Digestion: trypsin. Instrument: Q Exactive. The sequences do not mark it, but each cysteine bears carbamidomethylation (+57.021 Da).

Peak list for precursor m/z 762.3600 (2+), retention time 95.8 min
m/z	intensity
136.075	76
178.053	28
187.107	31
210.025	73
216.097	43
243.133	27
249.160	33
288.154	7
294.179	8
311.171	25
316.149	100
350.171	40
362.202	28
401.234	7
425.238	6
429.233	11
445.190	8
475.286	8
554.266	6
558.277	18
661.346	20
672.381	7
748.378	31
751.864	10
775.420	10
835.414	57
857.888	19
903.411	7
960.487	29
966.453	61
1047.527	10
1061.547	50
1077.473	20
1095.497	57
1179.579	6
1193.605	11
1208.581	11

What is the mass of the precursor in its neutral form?
It is 1522.705 Da, since (m/z − 1.00728) × 2 gives that value.

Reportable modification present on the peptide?
Negative.

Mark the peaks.
362.202 -> y3, 475.286 -> y4, 661.346 -> y6, 748.378 -> y7, 835.414 -> y8, 966.453 -> y9, 1095.497 -> y10, 1208.581 -> y11, 316.149 -> b3, 429.233 -> b4, 558.277 -> b5, 288.154 -> a3, 216.097 -> int SQ, 243.133 -> int LE

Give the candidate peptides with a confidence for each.
1. SDLLEMSSGELSQK: strong, 90%

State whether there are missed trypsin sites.
Missed sites: 0.